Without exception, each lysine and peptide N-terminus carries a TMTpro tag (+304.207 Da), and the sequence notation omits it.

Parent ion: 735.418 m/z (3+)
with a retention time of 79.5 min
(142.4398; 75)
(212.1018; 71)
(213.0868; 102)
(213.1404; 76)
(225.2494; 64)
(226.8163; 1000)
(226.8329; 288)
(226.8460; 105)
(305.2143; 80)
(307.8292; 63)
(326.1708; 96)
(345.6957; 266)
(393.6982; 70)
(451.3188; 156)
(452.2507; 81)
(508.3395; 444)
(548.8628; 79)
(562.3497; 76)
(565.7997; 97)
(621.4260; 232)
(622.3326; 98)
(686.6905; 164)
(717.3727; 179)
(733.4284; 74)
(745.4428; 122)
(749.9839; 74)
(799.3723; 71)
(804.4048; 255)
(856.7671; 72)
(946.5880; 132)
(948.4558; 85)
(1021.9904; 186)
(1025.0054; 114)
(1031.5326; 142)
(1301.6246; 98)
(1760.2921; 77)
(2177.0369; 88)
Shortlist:
1. GPEESLNINPDLLGK 99%
Modified residues: only the fixed ones; Molecular formula: C85[13C]14H164N20[15N]4O31; Theoretical neutral mass: 2203.2345 Da; Share of listed intensity explained: 31%; Cleavages seen: 7 of 14; Species: Bdellovibrio bacteriovorus; Precursor neutral mass: 2203.232 Da; Stretches of unproven order: G1-E4, L6-N7, I8-N9, P10-L12
Ions assigned: cleaved tag = 305.21, internal-PDL = 326.17, y1 = 451.32, y2 = 508.34, y3 = 621.43, b4 = 717.37, b5 = 804.40, y6 = 946.59, b7 = 1031.53

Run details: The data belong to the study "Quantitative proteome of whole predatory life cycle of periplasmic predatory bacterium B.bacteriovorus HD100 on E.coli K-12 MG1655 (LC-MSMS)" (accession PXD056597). Sample origin: Bdellovibrio bacteriovorus HD100. Experimental condition: strain: HD100 and K-12 MG1655; material: cell pellet; genotype: wild type; medium: Ca/HEPES buffer. Digestion was done with trypsin. The mass spectrometer was Orbitrap Fusion Lumos.